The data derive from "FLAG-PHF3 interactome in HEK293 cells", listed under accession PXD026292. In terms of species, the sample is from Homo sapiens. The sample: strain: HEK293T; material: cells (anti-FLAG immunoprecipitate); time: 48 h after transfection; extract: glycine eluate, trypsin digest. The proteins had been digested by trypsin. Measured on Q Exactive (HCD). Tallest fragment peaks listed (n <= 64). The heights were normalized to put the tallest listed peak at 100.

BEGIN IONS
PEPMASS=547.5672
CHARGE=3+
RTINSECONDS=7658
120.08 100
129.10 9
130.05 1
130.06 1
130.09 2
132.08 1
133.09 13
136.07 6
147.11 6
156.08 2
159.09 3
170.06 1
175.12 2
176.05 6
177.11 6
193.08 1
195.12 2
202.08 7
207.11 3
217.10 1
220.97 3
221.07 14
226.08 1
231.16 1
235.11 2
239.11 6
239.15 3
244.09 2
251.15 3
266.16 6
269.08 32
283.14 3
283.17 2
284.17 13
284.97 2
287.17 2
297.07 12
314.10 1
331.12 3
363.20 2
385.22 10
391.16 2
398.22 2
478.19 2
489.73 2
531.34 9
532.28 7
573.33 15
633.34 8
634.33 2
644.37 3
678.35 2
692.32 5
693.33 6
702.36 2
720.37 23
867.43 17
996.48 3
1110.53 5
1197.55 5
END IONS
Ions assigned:
147.11 → y1
284.17 → y2
385.22 → y3
532.28 → y4
633.34 → y5
720.37 → y6
867.43 → y7
996.48 → y8
1110.53 → y9
1197.55 → y10
297.07 → b2
129.10 → y1-H2O
130.09 → y1-NH3
266.16 → y2-H2O
702.36 → y6-H2O
489.73 → y8-H2O++
269.08 → a2
202.08 → internal SN
207.11 → internal FS-CO
217.10 → internal FS-H2O
226.08 → internal NE-H2O
235.11 → internal FS
239.11 → internal TH
244.09 → internal NE
331.12 → internal SNE
391.16 → internal NEF
478.19 → internal FSNE
120.08 → imm. F
Matches:
1) FC[Methylthio]FSNEFSTFTHK [99%]
Modifications: methylthio (MMTS) blocking on C2
Chemical formula: C75H101N17O21S2
Error: -0.1 ppm
Explained intensity: 70%
Backbone bonds with an ion: 11 of 12
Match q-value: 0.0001
Neutral mass: 1639.680 Da